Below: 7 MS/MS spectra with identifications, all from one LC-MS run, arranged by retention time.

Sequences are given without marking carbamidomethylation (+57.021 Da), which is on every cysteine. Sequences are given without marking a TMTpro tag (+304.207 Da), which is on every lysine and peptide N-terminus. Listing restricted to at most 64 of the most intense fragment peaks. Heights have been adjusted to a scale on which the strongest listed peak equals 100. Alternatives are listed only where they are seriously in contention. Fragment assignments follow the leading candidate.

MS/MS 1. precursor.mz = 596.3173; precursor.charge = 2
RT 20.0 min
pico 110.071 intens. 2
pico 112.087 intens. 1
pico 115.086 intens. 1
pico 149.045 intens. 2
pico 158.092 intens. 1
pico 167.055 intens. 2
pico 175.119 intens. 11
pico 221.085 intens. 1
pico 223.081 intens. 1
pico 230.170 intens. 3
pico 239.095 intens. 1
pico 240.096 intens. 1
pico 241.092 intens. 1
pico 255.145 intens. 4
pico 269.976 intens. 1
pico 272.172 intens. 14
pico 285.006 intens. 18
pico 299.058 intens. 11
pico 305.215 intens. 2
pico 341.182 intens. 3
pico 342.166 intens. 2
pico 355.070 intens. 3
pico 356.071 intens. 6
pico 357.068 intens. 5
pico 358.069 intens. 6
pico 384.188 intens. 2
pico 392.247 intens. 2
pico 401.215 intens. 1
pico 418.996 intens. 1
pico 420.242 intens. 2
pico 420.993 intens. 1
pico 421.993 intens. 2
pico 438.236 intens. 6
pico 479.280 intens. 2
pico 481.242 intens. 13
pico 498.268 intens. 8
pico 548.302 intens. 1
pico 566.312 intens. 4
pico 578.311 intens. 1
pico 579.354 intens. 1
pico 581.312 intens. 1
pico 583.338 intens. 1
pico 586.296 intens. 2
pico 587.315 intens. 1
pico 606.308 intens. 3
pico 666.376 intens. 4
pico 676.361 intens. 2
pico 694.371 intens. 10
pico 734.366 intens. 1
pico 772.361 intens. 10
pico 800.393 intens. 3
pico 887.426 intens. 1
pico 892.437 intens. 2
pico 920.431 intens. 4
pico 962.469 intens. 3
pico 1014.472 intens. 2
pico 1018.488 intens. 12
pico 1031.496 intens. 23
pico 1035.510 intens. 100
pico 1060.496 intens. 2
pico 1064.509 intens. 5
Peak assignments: y4-NH3 (481.242), y1 (175.119), b4 (694.371), y4 (498.268), b3 (566.312), a4 (666.376), y7 (800.393), y3-NH3 (384.188), intact tag (305.215), b4-H2O (676.361), b1 (392.247), b2 (479.280), b3-H2O (548.302), y1-NH3 (158.092), p-H2O^2+ (587.315), imm. R-NH3 (112.087), y3 (401.215)
Top hit: SSSQPPER - very strong, 98%
Modifications: only the fixed ones | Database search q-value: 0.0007 | Measured neutral mass: 1190.620 Da
Another precursor seems to contribute: DGEQGEPR/2 at m/z 596.30, with y2 (272.172), y5 (586.296), b3 (606.308), b4 (734.366), y7 (772.361), b6 (920.431)

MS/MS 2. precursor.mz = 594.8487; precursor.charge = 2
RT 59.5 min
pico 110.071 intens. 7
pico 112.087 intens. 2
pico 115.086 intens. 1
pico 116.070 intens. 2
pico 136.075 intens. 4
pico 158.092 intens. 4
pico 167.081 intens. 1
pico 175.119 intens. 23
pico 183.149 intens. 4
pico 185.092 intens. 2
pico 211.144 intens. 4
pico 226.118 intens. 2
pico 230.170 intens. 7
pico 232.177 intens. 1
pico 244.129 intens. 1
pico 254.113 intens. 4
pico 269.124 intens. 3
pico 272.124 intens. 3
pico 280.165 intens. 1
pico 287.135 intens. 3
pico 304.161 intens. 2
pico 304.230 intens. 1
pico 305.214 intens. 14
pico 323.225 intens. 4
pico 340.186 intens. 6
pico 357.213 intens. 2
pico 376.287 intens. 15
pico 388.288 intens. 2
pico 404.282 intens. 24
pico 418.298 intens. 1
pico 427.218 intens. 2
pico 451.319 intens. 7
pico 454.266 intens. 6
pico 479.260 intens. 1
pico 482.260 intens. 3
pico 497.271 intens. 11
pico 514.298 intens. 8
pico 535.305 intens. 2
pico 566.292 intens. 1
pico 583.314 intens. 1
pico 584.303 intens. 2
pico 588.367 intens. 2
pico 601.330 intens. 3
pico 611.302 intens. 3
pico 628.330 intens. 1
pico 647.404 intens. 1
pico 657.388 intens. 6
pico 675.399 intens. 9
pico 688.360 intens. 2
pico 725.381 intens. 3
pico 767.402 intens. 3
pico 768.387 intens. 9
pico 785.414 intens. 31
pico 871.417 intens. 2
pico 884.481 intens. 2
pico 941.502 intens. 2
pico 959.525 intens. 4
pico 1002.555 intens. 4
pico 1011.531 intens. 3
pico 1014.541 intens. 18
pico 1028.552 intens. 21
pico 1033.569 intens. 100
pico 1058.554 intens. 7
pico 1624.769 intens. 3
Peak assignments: y7 (785.414), b1 (404.282), y1 (175.119), a1 (376.287), intact tag (305.214), y4-NH3 (497.271), y7-NH3 (768.387), b4 (675.399), y4 (514.298), b4-H2O (657.388), internal-PLE (340.186), internal-PSS-H2O (254.113), y1-NH3 (158.092), y2-NH3 (287.135), y5 (601.330), internal-PSS (272.124), internal-PSSPL (482.260), internal-PSSPLE (611.302), y7-H2O (767.402), y5-NH3 (584.303), b3 (588.367), internal-SPLE (427.218), imm. R-NH3 (112.087), y2 (304.161), y6 (688.360), a4 (647.404), y5-H2O (583.314)
Top hit: VPSSPLER - very strong, 99%
Modifications: only the fixed ones | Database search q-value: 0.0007 | Measured neutral mass: 1187.683 Da

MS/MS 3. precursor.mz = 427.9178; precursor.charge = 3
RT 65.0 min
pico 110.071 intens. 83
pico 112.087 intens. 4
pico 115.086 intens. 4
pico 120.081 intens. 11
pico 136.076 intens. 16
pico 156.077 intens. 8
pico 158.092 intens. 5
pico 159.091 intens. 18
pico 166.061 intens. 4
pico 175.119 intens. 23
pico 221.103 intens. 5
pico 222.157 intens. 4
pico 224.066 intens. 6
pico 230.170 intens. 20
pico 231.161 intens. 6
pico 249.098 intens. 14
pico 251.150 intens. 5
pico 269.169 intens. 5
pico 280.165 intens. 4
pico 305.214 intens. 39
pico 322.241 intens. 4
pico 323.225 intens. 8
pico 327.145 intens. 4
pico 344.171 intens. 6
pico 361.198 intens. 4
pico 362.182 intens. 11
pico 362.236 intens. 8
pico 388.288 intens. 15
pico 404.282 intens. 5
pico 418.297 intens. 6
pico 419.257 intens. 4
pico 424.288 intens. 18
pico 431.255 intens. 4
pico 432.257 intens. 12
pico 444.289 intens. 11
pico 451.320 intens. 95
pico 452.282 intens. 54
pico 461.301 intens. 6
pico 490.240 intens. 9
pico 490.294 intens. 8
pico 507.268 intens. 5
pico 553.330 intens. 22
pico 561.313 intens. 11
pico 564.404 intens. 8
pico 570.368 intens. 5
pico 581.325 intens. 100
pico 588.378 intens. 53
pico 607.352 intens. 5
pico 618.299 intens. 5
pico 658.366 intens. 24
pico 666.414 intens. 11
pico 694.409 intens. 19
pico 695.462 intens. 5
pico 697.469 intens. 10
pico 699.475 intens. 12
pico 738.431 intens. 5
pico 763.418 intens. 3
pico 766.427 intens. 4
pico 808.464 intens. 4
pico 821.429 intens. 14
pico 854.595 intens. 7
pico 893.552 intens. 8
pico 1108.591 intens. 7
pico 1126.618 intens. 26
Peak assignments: intact tag (305.214), y5 (658.366), y1 (175.119), imm. W (159.091), imm. Y (136.076), y6 (821.429), y4 (561.313), y2-NH3 (344.171), b1^2+ (231.161), y1-NH3 (158.092), b2-NH3 (607.352), b4 (808.464), y2 (361.198), imm. R-NH3 (112.087)
Top hit: RYPSLWR - strong, 90%
Modifications: only the fixed ones | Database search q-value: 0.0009 | Measured neutral mass: 1280.732 Da

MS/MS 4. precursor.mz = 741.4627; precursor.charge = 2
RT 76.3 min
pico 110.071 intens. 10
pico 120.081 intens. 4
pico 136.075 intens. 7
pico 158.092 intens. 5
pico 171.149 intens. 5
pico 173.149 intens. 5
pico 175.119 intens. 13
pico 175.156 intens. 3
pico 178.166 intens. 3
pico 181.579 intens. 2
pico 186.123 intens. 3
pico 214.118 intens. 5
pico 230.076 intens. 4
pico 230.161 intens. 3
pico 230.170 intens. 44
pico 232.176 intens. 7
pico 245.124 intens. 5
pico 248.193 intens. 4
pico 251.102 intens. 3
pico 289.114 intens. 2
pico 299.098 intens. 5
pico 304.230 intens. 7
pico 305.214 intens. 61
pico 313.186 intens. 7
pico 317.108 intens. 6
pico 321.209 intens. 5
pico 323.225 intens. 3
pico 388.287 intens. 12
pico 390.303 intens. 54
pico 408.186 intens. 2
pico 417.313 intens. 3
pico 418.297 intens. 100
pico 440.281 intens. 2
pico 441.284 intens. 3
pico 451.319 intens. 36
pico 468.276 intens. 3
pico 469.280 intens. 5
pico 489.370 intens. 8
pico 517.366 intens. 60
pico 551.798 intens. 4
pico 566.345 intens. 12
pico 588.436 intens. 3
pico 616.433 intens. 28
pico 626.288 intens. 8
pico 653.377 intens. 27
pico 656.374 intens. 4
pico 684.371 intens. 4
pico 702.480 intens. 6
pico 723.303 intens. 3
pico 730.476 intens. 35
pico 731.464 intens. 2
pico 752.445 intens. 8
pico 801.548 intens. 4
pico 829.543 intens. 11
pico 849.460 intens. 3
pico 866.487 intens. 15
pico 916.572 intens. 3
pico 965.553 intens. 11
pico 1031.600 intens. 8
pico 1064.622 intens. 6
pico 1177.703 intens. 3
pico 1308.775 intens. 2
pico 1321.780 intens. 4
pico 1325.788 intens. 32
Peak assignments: b1 (418.297), intact tag (305.214), b2 (517.366), a1 (390.303), y1 (451.319), b4 (730.476), b3 (616.433), y3 (653.377), y5 (866.487), y2 (566.345), b5 (829.543), y6 (965.553), a2 (489.370), y4 (752.445), b7 (1031.600), internal-VVN (313.186), y7 (1064.622), a4 (702.480), internal-VN (214.118), a5 (801.548), y5-NH3 (849.460), b6 (916.572), a3 (588.436), internal-VN-CO (186.123)
Top hit: IVVNVSDK - very strong, 99%
Modifications: only the fixed ones | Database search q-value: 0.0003 | Measured neutral mass: 1480.911 Da

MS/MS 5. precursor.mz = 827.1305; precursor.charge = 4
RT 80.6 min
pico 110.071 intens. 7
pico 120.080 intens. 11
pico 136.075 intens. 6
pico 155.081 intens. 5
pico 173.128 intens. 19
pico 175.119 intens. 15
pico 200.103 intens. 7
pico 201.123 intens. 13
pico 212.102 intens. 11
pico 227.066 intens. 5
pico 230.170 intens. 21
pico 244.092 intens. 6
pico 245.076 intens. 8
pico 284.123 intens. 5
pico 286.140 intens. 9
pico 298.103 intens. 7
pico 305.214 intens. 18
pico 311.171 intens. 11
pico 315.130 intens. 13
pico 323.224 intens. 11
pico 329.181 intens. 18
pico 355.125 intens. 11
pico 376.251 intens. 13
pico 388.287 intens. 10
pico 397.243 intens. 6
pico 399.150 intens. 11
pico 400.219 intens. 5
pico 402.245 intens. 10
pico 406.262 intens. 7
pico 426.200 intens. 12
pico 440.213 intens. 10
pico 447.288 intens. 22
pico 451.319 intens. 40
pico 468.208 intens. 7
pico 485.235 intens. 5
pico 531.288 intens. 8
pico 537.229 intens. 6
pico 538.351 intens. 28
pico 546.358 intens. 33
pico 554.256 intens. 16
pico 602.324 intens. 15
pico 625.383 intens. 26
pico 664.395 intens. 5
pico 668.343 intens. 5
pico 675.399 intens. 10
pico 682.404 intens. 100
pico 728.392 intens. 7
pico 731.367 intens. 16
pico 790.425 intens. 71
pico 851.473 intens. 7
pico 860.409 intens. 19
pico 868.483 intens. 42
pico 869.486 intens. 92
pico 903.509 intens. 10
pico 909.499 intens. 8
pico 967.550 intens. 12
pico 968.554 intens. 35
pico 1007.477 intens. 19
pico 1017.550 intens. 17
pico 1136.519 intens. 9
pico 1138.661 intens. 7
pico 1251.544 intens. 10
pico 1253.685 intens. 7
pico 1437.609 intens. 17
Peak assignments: b5 (790.425), b3 (546.358), b2 (447.288), y7 (860.409), y8 (1007.477), intact tag (305.214), y12 (1437.609), b7 (1017.550), y6 (731.367), y5 (602.324), y1 (175.119), b1 (376.251), internal-QGE (315.130), internal-PADD (399.150), imm. F (120.080), b6 (903.509), b4 (675.399), y3 (402.245), y10 (1251.544), internal-DINP (440.213), y9 (1136.519), y4 (531.288), internal-PAD (284.123)
Top hit: AAVEDINPADDPNNQGEDEFEEAEQVR - very strong, 99%
Modifications: only the fixed ones | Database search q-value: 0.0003 | Measured neutral mass: 3304.493 Da

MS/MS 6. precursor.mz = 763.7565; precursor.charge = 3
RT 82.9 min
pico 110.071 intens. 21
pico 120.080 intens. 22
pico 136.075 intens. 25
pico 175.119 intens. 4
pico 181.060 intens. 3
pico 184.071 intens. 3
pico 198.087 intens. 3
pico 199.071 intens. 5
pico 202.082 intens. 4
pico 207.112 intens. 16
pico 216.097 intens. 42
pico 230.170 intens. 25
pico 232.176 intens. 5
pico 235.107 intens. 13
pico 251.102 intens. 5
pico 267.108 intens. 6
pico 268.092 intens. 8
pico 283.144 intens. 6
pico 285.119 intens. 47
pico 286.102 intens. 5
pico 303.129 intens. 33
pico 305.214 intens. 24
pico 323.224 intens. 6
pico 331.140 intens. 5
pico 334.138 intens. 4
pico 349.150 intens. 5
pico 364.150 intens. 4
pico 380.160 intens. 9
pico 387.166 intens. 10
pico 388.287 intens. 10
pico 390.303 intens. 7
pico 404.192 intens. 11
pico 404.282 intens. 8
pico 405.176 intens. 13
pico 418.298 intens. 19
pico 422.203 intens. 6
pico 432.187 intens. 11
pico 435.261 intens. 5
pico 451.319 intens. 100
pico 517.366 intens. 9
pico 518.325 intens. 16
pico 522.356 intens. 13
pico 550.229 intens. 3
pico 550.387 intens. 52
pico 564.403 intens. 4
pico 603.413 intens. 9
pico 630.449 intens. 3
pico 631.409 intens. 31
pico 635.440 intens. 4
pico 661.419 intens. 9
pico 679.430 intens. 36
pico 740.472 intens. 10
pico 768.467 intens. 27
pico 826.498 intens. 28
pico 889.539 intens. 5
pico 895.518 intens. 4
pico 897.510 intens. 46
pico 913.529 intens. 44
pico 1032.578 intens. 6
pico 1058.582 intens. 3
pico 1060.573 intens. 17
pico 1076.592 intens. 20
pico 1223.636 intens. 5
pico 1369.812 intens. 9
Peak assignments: y1 (451.319), b5 (897.510), b3 (631.409), b4 (768.467), imm. Y (136.075), intact tag (305.214), imm. H (110.071), b6 (1060.573), b2 (518.325), y2 (522.356), internal-LGNM(+15.99) (432.187), a4 (740.472), a3 (603.413), b1 (404.282), a6 (1032.578), y6-CH4SO (889.539), b7 (1223.636), y3 (635.440)
Top hit: VNIHEYYLGNM(+15.99)LAK - very strong, 99%
Modifications: oxidation on M11 | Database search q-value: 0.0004 | Measured neutral mass: 2288.248 Da

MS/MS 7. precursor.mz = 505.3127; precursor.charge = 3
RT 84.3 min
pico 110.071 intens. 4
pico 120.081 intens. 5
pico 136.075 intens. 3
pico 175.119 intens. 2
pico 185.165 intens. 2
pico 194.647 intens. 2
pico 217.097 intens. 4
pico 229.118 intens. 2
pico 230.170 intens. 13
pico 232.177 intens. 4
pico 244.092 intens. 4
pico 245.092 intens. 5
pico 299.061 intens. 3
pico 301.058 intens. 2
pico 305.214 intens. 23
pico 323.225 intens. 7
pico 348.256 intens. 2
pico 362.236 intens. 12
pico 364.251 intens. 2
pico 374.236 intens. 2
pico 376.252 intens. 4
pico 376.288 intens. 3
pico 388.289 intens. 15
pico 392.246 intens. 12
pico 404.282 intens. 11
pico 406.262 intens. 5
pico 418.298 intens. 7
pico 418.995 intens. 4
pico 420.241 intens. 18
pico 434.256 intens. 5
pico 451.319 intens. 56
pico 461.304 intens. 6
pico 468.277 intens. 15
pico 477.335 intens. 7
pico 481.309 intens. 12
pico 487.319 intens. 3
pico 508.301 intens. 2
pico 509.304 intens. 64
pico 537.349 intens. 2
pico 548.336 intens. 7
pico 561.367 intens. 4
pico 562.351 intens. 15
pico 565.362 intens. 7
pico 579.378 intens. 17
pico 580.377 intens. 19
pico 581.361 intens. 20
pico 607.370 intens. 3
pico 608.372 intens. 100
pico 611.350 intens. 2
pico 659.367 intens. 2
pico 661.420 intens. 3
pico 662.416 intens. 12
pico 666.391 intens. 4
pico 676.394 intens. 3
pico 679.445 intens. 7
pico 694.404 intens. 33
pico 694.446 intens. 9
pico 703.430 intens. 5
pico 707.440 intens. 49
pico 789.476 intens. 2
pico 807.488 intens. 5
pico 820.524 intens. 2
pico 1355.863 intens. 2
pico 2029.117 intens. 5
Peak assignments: y1 (451.319), y3 (707.440), b3 (694.404), intact tag (305.214), y2 (579.378), y2-NH3 (562.351), b1 (418.298), b4 (807.488), imm. F (120.081), y2-H2O (561.367), b3-H2O (676.394), b4-H2O (789.476), y4 (820.524)
Top hit: IEFLQQK - very strong, 98%
Modifications: only the fixed ones | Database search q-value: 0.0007 | Measured neutral mass: 1512.916 Da

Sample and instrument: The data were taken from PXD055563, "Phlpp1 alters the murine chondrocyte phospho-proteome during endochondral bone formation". Sampled organism(s): Mus musculus. Sample conditions: material: chondrocytes; extract: total protein (unenriched); fraction: 01. The sample was digested using trypsin. These spectra were measured on Orbitrap Fusion Lumos.